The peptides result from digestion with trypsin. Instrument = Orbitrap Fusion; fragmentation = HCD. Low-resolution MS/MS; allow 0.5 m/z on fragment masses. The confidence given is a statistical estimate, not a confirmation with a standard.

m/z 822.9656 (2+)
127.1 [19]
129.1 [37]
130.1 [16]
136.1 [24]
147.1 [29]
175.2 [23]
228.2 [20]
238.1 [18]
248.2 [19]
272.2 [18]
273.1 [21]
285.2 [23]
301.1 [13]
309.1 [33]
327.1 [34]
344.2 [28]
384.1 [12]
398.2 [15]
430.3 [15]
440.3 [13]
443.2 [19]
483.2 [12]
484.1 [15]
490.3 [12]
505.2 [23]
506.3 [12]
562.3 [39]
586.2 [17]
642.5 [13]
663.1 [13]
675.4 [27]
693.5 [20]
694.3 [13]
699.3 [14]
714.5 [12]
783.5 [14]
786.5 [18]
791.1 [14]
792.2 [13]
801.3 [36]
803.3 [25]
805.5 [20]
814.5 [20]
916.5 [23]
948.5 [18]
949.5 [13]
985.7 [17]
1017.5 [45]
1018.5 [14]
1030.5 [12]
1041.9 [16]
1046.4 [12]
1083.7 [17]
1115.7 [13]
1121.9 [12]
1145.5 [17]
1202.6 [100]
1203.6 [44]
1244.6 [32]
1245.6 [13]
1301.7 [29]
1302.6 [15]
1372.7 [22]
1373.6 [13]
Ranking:
- K(+43.01)TAVGQTIQIGSGITK | probable
PTMs: carbamylation on K1; Elemental formula: C70H125N21O24; Monoisotopic mass: 1643.9206 Da; Neutral mass: 1643.917 Da
Ions assigned: 1202.6 y12, 1017.5 y10, 1203.6 y12 iso1, 562.3 y6, 129.1 y1-H2O, 327.1 b3-NH3, 1301.7 y13, 147.1 y1, 344.2 b3, 675.4 y7, 803.3 y8, 916.5 y9, 505.2 y5, 1372.7 y14, 273.1 b2, 443.2 b4, 248.2 y2, 1083.7 b10, 1145.5 y11, 1302.6 y13 iso1, 1018.5 y10 iso1, 1373.6 y14 iso1, 483.2 b5-NH3